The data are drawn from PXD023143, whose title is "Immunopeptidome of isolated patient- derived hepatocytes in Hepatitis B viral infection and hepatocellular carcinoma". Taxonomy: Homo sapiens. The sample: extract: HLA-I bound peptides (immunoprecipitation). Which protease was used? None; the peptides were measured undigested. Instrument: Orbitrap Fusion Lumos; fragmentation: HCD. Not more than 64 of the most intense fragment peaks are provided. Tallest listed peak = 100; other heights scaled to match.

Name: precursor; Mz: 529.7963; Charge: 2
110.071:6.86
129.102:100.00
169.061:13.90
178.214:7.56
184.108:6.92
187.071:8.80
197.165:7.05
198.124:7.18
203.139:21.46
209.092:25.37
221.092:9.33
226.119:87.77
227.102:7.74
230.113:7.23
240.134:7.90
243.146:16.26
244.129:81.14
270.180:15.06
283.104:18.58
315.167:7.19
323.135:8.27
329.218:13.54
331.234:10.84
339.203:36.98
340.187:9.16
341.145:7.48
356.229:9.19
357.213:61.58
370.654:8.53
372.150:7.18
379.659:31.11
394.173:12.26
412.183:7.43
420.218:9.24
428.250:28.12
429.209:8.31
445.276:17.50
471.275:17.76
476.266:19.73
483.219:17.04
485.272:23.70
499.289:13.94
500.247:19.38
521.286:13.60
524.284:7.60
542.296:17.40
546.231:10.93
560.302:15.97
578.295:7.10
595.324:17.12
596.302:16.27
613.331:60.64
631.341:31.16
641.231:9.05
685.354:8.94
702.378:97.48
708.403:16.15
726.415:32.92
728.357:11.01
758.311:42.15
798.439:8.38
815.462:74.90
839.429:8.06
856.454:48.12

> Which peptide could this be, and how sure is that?
DKIAADNKLA
Assignment confidence: 99%
Lower-ranked matches: none in contention

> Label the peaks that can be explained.
702.378 -> y7, 226.119 -> b2-H2O, 244.129 -> b2, 815.462 -> y8, 357.213 -> b3, 613.331 -> y6-H2O, 856.454 -> b8, 339.203 -> b3-H2O, 631.341 -> y6, 428.250 -> b4, 485.272 -> b9++, 203.139 -> y2, 476.266 -> b9-H2O++, 445.276 -> y4, 542.296 -> y5-H2O, 596.302 -> b6-H2O, 243.146 -> int NK, 560.302 -> y5, 499.289 -> b5, 521.286 -> p-NH3++, 329.218 -> a3, 728.357 -> b7, 331.234 -> y3, 420.218 -> b8-NH3++, 356.229 -> int NKL, 340.187 -> b3-NH3, 685.354 -> y7-NH3, 187.071 -> int AD, 798.439 -> y8-NH3, 429.209 -> int ADNK, 839.429 -> b8-NH3, 227.102 -> b2-NH3, 372.150 -> int AADN

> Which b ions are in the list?
b2, b3, b4, b5, b7, b8 and b9.

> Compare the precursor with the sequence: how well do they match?
Compared with the calculated m/z (529.7957), the error amounts to +1.2 ppm.

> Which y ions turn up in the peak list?
y2, y3, y4, y5, y6, y7 and y8.